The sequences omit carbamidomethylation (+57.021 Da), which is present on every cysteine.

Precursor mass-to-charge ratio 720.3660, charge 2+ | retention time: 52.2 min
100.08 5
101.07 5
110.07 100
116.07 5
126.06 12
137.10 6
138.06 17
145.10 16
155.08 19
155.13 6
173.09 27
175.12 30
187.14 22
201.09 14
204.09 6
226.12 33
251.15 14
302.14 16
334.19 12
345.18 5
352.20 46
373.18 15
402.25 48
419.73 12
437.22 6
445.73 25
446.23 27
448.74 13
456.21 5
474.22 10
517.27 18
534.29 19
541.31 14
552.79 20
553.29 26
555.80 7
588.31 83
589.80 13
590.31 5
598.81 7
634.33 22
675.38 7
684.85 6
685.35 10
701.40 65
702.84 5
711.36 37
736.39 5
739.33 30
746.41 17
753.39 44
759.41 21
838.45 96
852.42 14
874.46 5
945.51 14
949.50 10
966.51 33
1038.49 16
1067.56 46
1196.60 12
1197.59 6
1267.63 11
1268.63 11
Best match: ATAETQHIADQVR - secure, 99%
PTMs: none
Formula: C59H98N20O22
Calculated mass: 1438.7165 Da
Mass error: +0.7 ppm
Protein match: Cystatin-B (CSTB, P04080)
Taxon: Homo sapiens
Measured neutral mass: 1438.717 Da
Matched peaks: 101.07 imm Q, 110.07 imm H, 145.10 a2, 155.08 b2-H2O, 173.09 b2, 175.12 y1, 201.09 int. AE, 226.12 b3-H2O, 251.15 int. HI, 302.14 int. TAE, 345.18 a4, 373.18 b4, 402.25 y3, 419.73 y7++, 446.23 a5, 456.21 b5-H2O, 474.22 b5, 517.27 y4, 534.29 y9++, 588.31 y5, 589.80 y10-H2O++, 598.81 y10++, 634.33 y11++, 684.85 y12++, 685.35 y12++ isotope, 701.40 y6, 711.36 precursor-H2O++, 739.33 b7, 838.45 y7, 852.42 b8, 949.50 y8-NH3, 966.51 y8, 1038.49 b10, 1067.56 y9, 1196.60 y10, 1267.63 y11, 1268.63 y11 isotope

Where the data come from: Taxonomy: Homo sapiens. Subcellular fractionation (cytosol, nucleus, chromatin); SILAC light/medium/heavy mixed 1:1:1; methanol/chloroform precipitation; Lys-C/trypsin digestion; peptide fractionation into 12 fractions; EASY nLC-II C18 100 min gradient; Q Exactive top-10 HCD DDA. Sample conditions: material: cultured cells; method: SILAC triplex (light, medium, heavy), Q Exactive HCD DDA; mixed cell types: embryonic stem cells, embryonic stem cell-derived MSC, bone marrow-derived MSC; extract: cytosolic protein fraction; fraction: 4. Fragmentation technique: HCD.